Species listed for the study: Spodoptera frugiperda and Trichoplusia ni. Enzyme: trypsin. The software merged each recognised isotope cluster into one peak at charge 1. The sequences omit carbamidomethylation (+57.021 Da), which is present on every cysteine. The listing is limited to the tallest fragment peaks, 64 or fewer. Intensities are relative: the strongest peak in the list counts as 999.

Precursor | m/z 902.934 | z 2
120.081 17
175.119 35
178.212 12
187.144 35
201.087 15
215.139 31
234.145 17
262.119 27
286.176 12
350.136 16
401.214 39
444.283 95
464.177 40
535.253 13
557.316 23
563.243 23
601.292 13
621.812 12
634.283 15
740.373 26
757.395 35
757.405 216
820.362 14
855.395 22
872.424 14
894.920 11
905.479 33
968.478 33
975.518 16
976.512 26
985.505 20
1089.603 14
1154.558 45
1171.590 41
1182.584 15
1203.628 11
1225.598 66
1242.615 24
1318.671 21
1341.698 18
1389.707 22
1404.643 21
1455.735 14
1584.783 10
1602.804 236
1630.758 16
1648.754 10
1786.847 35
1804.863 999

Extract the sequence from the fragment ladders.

Precursor m/z = 902.934, charge = 2+, neutral mass = 1803.853 Da.

y series, read from the C-terminus, beginning at water plus a proton (19.018):
y1 175.119: +156.101 = R
y3 401.214: +226.095 = a gap that could be E + P
y4 557.316: +156.102 = R
y6 757.395: +200.079 = a gap that could be A + E
y7 872.424: +115.029 = D
y8 985.505: +113.081 = L/I
y9 1171.590: +186.085 = W
y10 1242.615: +71.025 = A
y11 1341.698: +99.083 = V
y12 1455.735: +114.037 = N
y13 1602.804: +147.069 = F
Final y -> MH+: 202.06 = a gap that could be D + S

b ladder from the N-terminus, baseline proton = 1.007:
b? 350.136: +349.129 = a gap that could be W + Y
b? 464.177: +114.041 = N
b? 563.243: +99.066 = V
b? 634.283: +71.040 = A
b? 820.362: +186.079 = W
b? 1404.643: +584.281 = an unresolved gap
b? 1630.758: +226.115 = a gap that could be E + P
Delta (MH+ - H2O - last b): 156.09 = R

Putting the steps together: (202.06 Da)FNVAWLD(200.079 Da)R(226.115 Da)R. This is not a full sequence. I and L are not distinguished.

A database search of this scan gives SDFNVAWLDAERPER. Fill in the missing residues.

SD accounts for the 202.06 gap (calc. 202.059).
AE accounts for the 200.079 gap (calc. 200.080).
PE accounts for the 226.115 gap (calc. 226.095).
Peptide mass: 1803.854 Da (calculated).

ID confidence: almost certain
Labelled peaks: 120.081 = imm F; 175.119 = y1; 350.136 = b3; 401.214 = y3; 464.177 = b4; 535.253 = a5; 557.316 = y4; 563.243 = b5; 621.812 = y10++; 634.283 = b6; 740.373 = y6-NH3; 757.395 = y6; 820.362 = b7; 855.395 = y7-NH3; 872.424 = y7; 968.478 = y8-NH3; 985.505 = y8; 1154.558 = y9-NH3; 1171.590 = y9; 1225.598 = y10-NH3; 1242.615 = y10; 1341.698 = y11; 1404.643 = b12; 1455.735 = y12; 1584.783 = y13-H2O; 1602.804 = y13; 1630.758 = b14; 1804.863 = parent